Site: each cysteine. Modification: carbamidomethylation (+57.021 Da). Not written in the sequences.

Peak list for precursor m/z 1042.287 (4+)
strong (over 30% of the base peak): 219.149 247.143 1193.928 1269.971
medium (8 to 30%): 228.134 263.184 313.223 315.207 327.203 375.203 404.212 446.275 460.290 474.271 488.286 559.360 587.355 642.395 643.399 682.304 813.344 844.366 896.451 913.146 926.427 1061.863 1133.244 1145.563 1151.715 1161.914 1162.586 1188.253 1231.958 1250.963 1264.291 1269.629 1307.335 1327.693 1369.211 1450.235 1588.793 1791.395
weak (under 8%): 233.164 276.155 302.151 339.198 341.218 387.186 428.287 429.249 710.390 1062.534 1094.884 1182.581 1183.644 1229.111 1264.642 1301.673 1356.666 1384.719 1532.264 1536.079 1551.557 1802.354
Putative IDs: {"VFLGGLPSNVTETDLRTFFNRYGKVTEVVIMYDQEK": 0.90}
Modifications: none
Chemical formula: C189H293N47O57S
Matched intensity: 46%
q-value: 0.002
Residues whose order the peaks leave open: V1-F2, P7-Y22, G23-V29, Y32-D33, E35-K36
Matched peaks: 276.155 (y2) | 404.212 (y3) | 682.304 (y5) | 813.344 (y6) | 926.427 (y7) | 1193.928 (y30(3+)) | 1269.629 (y33(3+)) | 1307.335 (y34(3+)) | 247.143 (b2) | 474.271 (b5) | 587.355 (b6) | 1264.642 (b22(2+)) | 387.186 (y3-17) | 1532.264 (y25-18(2+)) | 219.149 (a2) | 446.275 (a5) | 559.360 (a6) | 228.134 (internal LGG) | 341.218 (internal LGGL) | 375.203 (internal FLGG)

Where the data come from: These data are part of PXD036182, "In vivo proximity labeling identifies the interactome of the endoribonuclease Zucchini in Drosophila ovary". organism=Drosophila melanogaster. Enzymatic digestion was performed using trypsin. For these measurements the instrument was Orbitrap Eclipse and fragmentation was done by HCD.